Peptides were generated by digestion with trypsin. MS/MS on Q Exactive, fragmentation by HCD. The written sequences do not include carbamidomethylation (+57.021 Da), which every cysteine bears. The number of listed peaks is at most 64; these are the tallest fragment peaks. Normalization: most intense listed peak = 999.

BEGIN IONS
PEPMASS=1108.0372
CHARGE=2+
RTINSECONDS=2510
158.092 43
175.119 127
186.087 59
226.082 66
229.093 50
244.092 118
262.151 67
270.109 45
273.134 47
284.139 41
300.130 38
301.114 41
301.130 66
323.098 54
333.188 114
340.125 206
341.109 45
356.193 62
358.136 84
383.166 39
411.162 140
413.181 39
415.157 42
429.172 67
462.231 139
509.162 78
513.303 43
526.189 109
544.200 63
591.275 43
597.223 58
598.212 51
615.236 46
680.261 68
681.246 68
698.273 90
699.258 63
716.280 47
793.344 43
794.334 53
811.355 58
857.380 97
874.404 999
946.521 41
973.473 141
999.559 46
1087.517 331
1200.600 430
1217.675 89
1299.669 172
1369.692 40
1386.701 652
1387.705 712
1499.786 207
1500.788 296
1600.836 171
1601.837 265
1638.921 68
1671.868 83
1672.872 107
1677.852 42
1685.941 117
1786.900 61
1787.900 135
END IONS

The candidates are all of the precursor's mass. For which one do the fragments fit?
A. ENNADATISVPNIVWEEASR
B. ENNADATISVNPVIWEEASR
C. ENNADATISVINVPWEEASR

Result: C, ENNADATISVINVPWEEASR. Count the b and y ions that match: 18 for A, 18 for B and 21 for C.

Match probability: 99%
Peaks accounted for: y1 = 175.12, y2 = 262.15, y3 = 333.19, y4 = 462.23, y5 = 591.28, y7 = 874.40, y8 = 973.47, y9 = 1087.52, y10 = 1200.60, y11 = 1299.67, y12 = 1386.70, y13 = 1499.79, y14 = 1600.84, y15 = 1671.87, y16 = 1786.90, b2 = 244.09, b3 = 358.14, b4 = 429.17, b5 = 544.20, b6 = 615.24, b7 = 716.28, y1-17 = 158.09, y7-17 = 857.38, b2-18 = 226.08, b3-18 = 340.13, b3-17 = 341.11, b4-18 = 411.16, b5-18 = 526.19, b6-18 = 597.22, b6-17 = 598.21, b7-18 = 698.27, b7-17 = 699.26, b8-18 = 811.36, int. NA = 186.09, int. NN = 229.09, int. PW = 284.14, int. NNA = 300.13, int. NAD = 301.11, int. PWE = 413.18, int. NNAD = 415.16, y12 13C = 1387.71, y13 13C = 1500.79, y14 13C = 1601.84, y15 13C = 1672.87